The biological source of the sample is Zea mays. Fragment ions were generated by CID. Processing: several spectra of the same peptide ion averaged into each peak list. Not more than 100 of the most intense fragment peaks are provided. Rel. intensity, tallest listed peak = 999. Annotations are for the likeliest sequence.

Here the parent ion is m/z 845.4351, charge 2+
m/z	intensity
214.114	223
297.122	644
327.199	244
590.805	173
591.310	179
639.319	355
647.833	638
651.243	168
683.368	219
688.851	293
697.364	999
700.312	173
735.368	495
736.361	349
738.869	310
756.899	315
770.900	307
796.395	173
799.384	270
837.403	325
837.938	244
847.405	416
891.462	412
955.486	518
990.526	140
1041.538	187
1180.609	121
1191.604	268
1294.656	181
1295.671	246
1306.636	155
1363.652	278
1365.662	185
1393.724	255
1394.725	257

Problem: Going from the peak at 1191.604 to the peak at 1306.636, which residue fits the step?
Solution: Measured gap 115.032 versus residue mass 115.027: a match to aspartate (D).

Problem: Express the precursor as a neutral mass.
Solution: It is 1688.856 Da, since (m/z − 1.00728) × 2 gives that value.

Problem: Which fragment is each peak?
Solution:
mz,ion
297.122,y2 +FM
735.368,y6
891.462,y7 +R
990.526,y8 +V
1191.604,y10 +SN
1306.636,y11 +D
1363.652,y12 +G
738.869,y13^2 +L
214.114,b2 +VN
327.199,b3 +L
700.312,b7
799.384,b8 +V
955.486,b9 +R
1294.656,b12 +PLE
647.833,b12^2
1393.724,b13 +V
697.364,b13^2
770.900,b14^2 +F
639.319,b12-NH3^2
688.851,b13-NH3^2
736.361,y6 isotope
1295.671,b12 isotope
1394.725,b13 isotope

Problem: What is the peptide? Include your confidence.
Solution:
1. VNLGDSNVRPLEVFM (confident, 99%)

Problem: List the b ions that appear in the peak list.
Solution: b2, b3, b7, b8, b9, b12, b13 and b14.